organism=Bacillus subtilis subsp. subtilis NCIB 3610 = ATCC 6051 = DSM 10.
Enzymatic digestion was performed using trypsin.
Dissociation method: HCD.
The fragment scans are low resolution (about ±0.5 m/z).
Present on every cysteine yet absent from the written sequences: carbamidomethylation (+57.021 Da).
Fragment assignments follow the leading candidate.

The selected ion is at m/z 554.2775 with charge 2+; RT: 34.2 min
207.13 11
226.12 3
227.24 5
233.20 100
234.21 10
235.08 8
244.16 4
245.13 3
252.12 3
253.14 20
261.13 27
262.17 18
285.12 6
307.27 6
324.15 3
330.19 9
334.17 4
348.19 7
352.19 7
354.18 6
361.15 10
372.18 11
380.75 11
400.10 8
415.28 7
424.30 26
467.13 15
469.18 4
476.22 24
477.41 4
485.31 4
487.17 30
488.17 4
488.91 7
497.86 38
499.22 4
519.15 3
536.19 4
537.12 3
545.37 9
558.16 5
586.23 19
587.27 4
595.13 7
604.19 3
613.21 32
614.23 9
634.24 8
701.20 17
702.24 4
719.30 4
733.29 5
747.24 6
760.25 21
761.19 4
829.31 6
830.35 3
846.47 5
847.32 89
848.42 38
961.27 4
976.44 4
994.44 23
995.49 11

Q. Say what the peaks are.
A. 361.15 is y3 +VDK; 476.22 is y4 +D; 613.21 is y5 +H; 760.25 is y6 +F; 380.75 is y6++; 847.32 is y7 +S; 424.30 is y7++; 994.44 is y8 +F; 497.86 is y8++; 261.13 is b2 +LF; 348.19 is b3 +S; 747.24 is b6 +FHD; 846.47 is b7 +V; 961.27 is b8 +D; 976.44 is y8-H2O; 330.19 is b3-H2O; 233.20 is a2; 719.30 is a6; 545.37 is precursor-H2O++; 477.41 is y4 isotope; 761.19 is y6 isotope; 848.42 is y7 isotope; 995.49 is y8 isotope

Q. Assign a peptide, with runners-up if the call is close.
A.
1) LFSFHDVDK, 99%